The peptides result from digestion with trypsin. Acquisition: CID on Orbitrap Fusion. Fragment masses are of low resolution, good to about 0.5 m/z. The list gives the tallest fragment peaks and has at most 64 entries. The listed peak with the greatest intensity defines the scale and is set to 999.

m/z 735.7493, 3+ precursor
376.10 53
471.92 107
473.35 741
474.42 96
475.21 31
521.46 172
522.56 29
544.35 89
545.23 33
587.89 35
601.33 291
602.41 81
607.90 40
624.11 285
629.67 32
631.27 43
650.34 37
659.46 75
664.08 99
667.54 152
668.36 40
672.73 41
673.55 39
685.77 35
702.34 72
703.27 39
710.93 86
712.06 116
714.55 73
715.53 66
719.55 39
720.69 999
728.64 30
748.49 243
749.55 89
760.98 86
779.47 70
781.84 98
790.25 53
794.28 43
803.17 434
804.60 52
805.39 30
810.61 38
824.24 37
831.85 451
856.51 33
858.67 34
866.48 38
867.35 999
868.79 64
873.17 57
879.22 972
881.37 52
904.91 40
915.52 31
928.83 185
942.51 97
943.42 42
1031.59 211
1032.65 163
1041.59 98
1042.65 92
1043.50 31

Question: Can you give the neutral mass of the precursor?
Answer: M = (m/z − 1.00728) × 3 = 2204.226 Da.

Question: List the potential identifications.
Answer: {"[+229.1629]-AFLNENLPESIFGAPK[+229.1629]": "99%"}

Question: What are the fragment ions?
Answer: 473.35 y(2) | 544.35 y(3) | 601.33 y(4) | 748.49 y(5) | 587.89 y(9) 2+ | 879.22 y(14) 2+ | 804.60 b(5) | 1031.59 b(7) | 803.17 b(12) 2+ | 831.85 b(13) 2+ | 867.35 b(14) 2+ | 915.52 b(15) 2+ | 664.08 b(10)-H2O 2+ | 720.69 b(11)-H2O 2+ | 474.42 y(2) isotope | 545.23 y(3) isotope | 602.41 y(4) isotope | 749.55 y(5) isotope | 1032.65 b(7) isotope

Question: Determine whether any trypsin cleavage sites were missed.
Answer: Zero missed sites.